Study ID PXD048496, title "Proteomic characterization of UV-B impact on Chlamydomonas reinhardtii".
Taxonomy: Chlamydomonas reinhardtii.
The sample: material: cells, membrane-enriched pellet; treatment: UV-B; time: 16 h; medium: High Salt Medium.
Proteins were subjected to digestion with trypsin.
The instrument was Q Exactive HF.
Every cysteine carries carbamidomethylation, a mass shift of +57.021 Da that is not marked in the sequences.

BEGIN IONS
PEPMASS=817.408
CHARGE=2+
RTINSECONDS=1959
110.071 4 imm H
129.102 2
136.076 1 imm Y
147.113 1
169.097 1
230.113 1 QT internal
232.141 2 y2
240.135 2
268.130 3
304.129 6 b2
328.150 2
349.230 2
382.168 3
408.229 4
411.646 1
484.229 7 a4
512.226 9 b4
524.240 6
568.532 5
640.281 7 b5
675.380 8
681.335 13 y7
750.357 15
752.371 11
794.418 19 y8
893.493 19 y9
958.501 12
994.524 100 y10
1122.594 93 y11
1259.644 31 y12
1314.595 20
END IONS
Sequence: [+27.9949]-FQAHQTVLATGGYGR, probability 85%
PTMs: formylation on the N-terminus | Formula: C72H108N22O22 | Matched intensity: 76% | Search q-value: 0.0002 | Organism: Chlamydomonas reinhardtii | Order not fixed by the main ion series: F1-Q2, A9-Y13, G14-R15